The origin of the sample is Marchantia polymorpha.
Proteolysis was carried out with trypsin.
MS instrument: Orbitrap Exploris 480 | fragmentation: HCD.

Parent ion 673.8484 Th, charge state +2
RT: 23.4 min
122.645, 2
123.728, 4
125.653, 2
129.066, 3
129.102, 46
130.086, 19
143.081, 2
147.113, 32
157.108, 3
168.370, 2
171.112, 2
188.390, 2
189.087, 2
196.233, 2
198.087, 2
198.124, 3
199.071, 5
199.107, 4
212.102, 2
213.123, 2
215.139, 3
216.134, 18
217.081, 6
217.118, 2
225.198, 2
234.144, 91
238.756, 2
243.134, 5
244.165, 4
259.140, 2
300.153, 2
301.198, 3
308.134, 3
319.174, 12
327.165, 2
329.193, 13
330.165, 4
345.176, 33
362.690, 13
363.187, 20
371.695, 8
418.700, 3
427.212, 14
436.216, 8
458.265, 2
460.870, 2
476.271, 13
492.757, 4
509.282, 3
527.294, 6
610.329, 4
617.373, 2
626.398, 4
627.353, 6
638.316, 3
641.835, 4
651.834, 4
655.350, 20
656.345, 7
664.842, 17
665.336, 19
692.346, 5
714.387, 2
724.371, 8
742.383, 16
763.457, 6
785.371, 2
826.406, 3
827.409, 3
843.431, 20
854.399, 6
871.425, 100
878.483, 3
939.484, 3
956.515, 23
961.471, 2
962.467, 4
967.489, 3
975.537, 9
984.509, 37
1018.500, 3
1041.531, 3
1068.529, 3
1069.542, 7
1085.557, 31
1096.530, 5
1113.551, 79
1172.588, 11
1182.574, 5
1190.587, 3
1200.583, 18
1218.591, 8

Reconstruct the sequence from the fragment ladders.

The precursor m/z of 673.8484 at charge 2+ translates to a neutral mass of 1345.682 Da.

From the C-terminus, the y series, with water plus one proton (19.018) as its origin:
y1 147.113: +128.095 = K
y2 234.144: +87.031 = S
y3 363.187: +129.043 = E
y4 476.271: +113.084 = L/I
y6 692.346: +216.075 = a gap that could be D + T, or E + S
y? 1018.500: +326.154 = a gap of unknown composition
y? 1190.587: +172.087 = a gap that could be A + T
The last y ion falls 156.10 short of MH+, which corresponds to R

b-ion series, N-terminus onward, starting at 1.007 (a proton):
b? 329.193: +328.186 = a gap of unknown composition
b? 527.294: +198.101 = a gap that could be P + T
b? 655.350: +128.056 = Q
b? 742.383: +87.033 = S
b? 871.425: +129.042 = E
b? 984.509: +113.084 = L/I
b? 1113.551: +129.042 = E
b? 1200.583: +87.032 = S
Remainder from the last b ion to MH+ minus water: 128.10 = K

That gives R{172.087}{198.101}QSELESK; these steps do not settle the rest. Any L could be I.

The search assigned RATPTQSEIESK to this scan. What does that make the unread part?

AT weighs 172.085, for the gap of 172.087.
PT weighs 198.100, for the gap of 198.101.
The peptide's calculated mass is 1345.684 Da.

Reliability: 99%
Identified fragments:
mz,ion
147.113,y1
234.144,y2
363.187,y3
476.271,y4
692.346,y6
1018.500,y9
1190.587,y11
329.193,b3
527.294,b5
655.350,b6
742.383,b7
371.695,b7++
871.425,b8
436.216,b8++
984.509,b9
492.757,b9++
1113.551,b10
1200.583,b11
129.102,y1-H2O
130.086,y1-NH3
216.134,y2-H2O
217.118,y2-NH3
345.176,y3-H2O
458.265,y4-H2O
509.282,b5-H2O
319.174,b6-H2O++
724.371,b7-H2O
362.690,b7-H2O++
854.399,b8-NH3
427.212,b8-H2O++
967.489,b9-NH3
1096.530,b10-NH3
1182.574,b11-H2O
301.198,a3
627.353,a6
714.387,a7
843.431,a8
956.515,a9
1085.557,a10
1172.588,a11
664.842,p-H2O++
665.336,p-NH3++
171.112,internal-TP-CO
189.087,internal-SE-CO
199.071,internal-SE-H2O
199.107,internal-TP
215.139,internal-EI-CO
217.081,internal-SE
243.134,internal-EI
300.153,internal-TPT
327.165,internal-PTQ
330.165,internal-SEI